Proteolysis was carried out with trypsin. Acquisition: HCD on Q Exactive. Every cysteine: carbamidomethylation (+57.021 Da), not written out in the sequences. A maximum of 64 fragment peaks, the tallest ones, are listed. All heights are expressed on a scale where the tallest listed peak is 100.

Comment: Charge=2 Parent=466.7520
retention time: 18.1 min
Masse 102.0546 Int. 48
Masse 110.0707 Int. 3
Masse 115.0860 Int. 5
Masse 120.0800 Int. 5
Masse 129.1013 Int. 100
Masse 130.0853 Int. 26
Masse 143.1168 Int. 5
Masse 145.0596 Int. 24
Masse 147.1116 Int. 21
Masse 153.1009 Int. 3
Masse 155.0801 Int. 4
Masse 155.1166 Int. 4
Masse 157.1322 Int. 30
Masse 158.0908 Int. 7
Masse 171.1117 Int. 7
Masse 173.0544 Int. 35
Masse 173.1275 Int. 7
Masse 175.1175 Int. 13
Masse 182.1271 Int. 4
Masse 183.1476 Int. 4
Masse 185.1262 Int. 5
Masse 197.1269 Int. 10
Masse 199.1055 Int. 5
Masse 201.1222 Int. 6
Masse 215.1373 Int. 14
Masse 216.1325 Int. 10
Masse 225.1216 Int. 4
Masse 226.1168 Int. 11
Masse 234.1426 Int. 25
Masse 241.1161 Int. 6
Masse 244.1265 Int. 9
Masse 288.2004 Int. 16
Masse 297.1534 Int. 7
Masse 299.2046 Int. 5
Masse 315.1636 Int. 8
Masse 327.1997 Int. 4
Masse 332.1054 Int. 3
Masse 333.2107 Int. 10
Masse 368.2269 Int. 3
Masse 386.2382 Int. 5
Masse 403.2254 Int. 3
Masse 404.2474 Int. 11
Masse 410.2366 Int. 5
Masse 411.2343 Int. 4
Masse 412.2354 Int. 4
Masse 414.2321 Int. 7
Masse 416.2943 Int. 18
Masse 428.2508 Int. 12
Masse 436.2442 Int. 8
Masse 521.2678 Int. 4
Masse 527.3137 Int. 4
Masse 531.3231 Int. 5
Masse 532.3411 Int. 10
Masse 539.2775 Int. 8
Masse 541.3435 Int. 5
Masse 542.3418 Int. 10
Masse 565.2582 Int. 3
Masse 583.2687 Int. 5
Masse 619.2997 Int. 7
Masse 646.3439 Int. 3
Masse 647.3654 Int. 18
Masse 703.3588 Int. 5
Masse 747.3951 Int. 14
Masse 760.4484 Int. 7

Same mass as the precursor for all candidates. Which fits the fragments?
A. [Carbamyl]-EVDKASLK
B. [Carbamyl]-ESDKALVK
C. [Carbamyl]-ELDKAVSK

[Carbamyl]-ELDKAVSK, choice C. Count the b and y ions that match: 3 for A, 3 for B and 8 for C.

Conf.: very likely
Labelled peaks:
ion	m/z
immonium E	102.0546
y1-H2O	129.1013
y1-NH3	130.0853
a1	145.0596
y1	147.1116
b1	173.0544
y2-H2O	216.1325
y2	234.1426
int(KAV)	299.2046
int(DKA)	315.1636
y3	333.2107
y4-H2O	386.2382
y4	404.2474
int(DKAV)	414.2321
y5	532.3411
b5-NH3	583.2687
y6	647.3654
y7	760.4484